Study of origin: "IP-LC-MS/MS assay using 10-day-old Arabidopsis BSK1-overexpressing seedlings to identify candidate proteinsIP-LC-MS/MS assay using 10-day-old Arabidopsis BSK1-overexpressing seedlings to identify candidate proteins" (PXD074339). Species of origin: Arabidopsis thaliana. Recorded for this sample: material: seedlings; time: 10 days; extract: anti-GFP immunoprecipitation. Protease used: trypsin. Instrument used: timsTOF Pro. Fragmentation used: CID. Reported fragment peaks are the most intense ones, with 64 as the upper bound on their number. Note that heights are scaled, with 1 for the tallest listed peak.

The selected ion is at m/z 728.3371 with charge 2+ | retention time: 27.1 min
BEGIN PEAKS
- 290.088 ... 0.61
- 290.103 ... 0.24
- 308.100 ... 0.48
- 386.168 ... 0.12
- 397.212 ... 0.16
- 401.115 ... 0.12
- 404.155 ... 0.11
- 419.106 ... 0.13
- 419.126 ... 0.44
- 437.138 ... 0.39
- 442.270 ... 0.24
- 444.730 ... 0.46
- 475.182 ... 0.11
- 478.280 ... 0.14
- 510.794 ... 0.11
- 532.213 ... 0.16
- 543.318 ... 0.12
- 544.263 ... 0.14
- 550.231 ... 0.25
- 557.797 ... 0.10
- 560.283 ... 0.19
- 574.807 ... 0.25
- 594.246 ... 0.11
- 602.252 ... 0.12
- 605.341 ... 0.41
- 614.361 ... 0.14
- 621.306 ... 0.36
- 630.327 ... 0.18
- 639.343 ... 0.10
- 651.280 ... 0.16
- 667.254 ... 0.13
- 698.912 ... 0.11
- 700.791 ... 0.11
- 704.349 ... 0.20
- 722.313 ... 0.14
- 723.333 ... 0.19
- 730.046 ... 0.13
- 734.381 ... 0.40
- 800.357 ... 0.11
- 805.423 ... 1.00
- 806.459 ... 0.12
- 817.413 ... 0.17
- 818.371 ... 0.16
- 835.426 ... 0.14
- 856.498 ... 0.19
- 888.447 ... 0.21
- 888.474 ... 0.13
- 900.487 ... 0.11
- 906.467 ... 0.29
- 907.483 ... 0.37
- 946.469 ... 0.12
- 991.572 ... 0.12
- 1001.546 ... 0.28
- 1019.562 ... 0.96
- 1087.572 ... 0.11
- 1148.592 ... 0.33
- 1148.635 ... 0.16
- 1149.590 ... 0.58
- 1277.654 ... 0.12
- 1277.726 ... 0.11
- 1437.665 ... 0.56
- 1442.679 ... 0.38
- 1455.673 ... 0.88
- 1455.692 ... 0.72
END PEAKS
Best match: LAKEYEATLEEC[Carbamidomethyl] [secure, 99%]
PTMs: carbamidomethylation on C12; Error: -0.2 ppm; Matched intensity: 51%; Protein's organism: Bos taurus; Specificity: one end was not made by the enzyme
Interpreted peaks: 308.100 [y2]; 437.138 [y3]; 550.231 [y4]; 651.280 [y5]; 722.313 [y6]; 442.270 [b4]; 605.341 [b5]; 734.381 [b6]; 805.423 [b7]; 906.467 [b8]; 1019.562 [b9]; 1148.592 [b10]; 574.807 [b10++]; 1277.654 [b11]; 290.088 [y2-H2O]; 419.126 [y3-H2O]; 532.213 [y4-H2O]; 888.447 [b8-H2O]; 444.730 [b8-H2O++]; 1001.546 [b9-H2O]; 630.327 [b11-H2O++]; 1455.692 [precursor]